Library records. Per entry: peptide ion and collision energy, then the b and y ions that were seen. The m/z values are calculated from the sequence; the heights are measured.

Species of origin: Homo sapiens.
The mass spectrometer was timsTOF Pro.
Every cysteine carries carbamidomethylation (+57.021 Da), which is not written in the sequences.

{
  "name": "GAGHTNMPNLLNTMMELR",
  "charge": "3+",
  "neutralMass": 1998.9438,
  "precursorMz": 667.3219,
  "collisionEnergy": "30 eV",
  "MZ": [497.232, 548.286, 661.320, 669.277, 679.327, 780.374, 880.373, 894.417, 993.457, 1007.501, 1106.541],
  "rel_int": [100, 63, 49, 41, 73, 40, 67, 100, 19, 37, 33],
  "label": ["b10 2+", "y4", "b13 2+", "b7", "y5", "y6", "b9", "y7", "b10", "y8", "b11"]
}

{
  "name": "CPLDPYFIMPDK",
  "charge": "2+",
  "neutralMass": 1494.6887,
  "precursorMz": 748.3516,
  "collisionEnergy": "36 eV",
  "MZ": [359.193, 371.175, 486.202, 490.233, 583.254, 603.317, 746.318, 750.385, 893.386, 913.449, 1006.470, 1010.502, 1125.529, 1137.511, 1238.613, 1335.665],
  "rel_int": [43, 33, 31, 44, 13, 23, 32, 100, 24, 16, 42, 37, 28, 29, 16, 17],
  "label": ["y3", "b3", "b4", "y4", "b5", "y5", "b6", "y6", "b7", "y7", "b8", "y8", "y9", "b9", "y10", "y11"]
}

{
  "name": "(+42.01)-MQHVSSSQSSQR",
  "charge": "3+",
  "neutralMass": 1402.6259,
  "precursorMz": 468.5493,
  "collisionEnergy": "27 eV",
  "MZ": [303.178, 390.210, 439.176, 477.242, 483.236, 538.244, 605.300, 625.276, 692.332, 712.308, 779.364, 866.396, 965.465],
  "rel_int": [51, 90, 80, 100, 45, 55, 60, 32, 7, 14, 41, 17, 32],
  "label": ["y2", "y3", "b3", "y4", "y9 2+", "b4", "y5", "b5", "y6", "b6", "y7", "y8", "y9"]
}

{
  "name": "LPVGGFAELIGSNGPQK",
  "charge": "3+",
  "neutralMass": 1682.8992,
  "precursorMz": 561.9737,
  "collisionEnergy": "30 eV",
  "MZ": [372.224, 424.255, 543.289, 630.321, 642.361, 687.342, 771.404, 800.426, 884.488, 913.510],
  "rel_int": [58, 87, 54, 52, 62, 100, 62, 45, 35, 9],
  "label": ["y3", "b5", "y5", "y6", "b7", "y7", "b8", "y8", "b9", "y9"]
}

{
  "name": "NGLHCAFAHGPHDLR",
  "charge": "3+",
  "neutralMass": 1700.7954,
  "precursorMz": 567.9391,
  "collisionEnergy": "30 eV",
  "MZ": [288.203, 416.215, 422.215, 436.198, 637.342, 640.801, 653.282, 694.363, 707.807, 709.331, 794.383, 800.351, 831.422],
  "rel_int": [96, 74, 65, 76, 65, 55, 53, 61, 68, 96, 88, 67, 100],
  "label": ["y2", "y7 2+", "b4", "b8 2+", "y5", "y11 2+", "b6", "y6", "b13 2+", "y12 2+", "y14 2+", "b7", "y7"]
}

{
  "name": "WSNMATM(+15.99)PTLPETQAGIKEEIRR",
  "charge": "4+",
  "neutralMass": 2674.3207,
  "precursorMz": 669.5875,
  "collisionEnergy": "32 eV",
  "MZ": [415.746, 573.347, 650.870, 715.392, 763.918, 820.460, 838.322, 870.984, 919.510],
  "rel_int": [77, 10, 82, 11, 100, 77, 48, 34, 64],
  "label": ["y6 2+", "y4", "y11 2+", "y12 2+", "y13 2+", "y14 2+", "b7", "y15 2+", "y16 2+"]
}

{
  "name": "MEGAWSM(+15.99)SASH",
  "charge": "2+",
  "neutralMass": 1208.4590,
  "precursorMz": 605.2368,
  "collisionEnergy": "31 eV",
  "MZ": [243.109, 261.090, 314.146, 318.112, 389.149, 401.178, 548.213, 575.228, 635.245, 662.260, 821.325, 892.362, 949.383, 1078.426],
  "rel_int": [25, 44, 23, 100, 39, 23, 48, 24, 61, 17, 29, 25, 32, 18],
  "label": ["y2", "b2", "y3", "b3", "b4", "y4", "y5", "b5", "y6", "b6", "y7", "y8", "y9", "y10"]
}

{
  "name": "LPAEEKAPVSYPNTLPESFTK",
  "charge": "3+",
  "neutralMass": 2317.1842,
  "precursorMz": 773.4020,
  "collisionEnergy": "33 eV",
  "MZ": [395.229, 411.224, 511.779, 567.295, 698.859, 708.356, 739.398, 749.383, 805.925, 821.440, 836.451, 918.973, 1022.552, 1103.057, 1133.584, 1185.615],
  "rel_int": [54, 57, 90, 100, 53, 65, 72, 45, 91, 81, 50, 19, 54, 51, 53, 72],
  "label": ["y3", "b4", "b10 2+", "y10 2+", "b13 2+", "y6", "b7", "b14 2+", "b15 2+", "y7", "b8", "b17 2+", "b10", "y20 2+", "y10", "b11"]
}

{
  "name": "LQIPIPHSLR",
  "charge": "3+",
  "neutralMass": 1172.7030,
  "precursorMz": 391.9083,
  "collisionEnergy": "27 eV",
  "MZ": [305.177, 375.235, 512.294, 609.347, 722.431, 819.484],
  "rel_int": [49, 72, 28, 100, 21, 31],
  "label": ["y5 2+", "y3", "y4", "y5", "y6", "y7"]
}

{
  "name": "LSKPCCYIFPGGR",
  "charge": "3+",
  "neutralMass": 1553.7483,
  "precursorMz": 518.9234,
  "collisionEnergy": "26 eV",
  "MZ": [289.162, 386.215, 426.271, 533.283, 613.776, 646.367, 677.823, 721.339, 746.332, 809.430, 909.396, 969.461, 1022.480, 1129.492],
  "rel_int": [45, 41, 21, 29, 37, 100, 50, 37, 16, 12, 22, 28, 21, 9],
  "label": ["y3", "y4", "b4", "y5", "y10 2+", "y6", "y11 2+", "y12 2+", "b6", "y7", "b7", "y8", "b8", "y9"]
}

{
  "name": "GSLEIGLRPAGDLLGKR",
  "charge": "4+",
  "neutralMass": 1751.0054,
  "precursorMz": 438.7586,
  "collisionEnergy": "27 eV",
  "MZ": [360.235, 473.319, 626.878, 683.420, 701.430, 926.542],
  "rel_int": [97, 45, 100, 99, 60, 94],
  "label": ["y3", "y4", "y12 2+", "y13 2+", "y6", "y9"]
}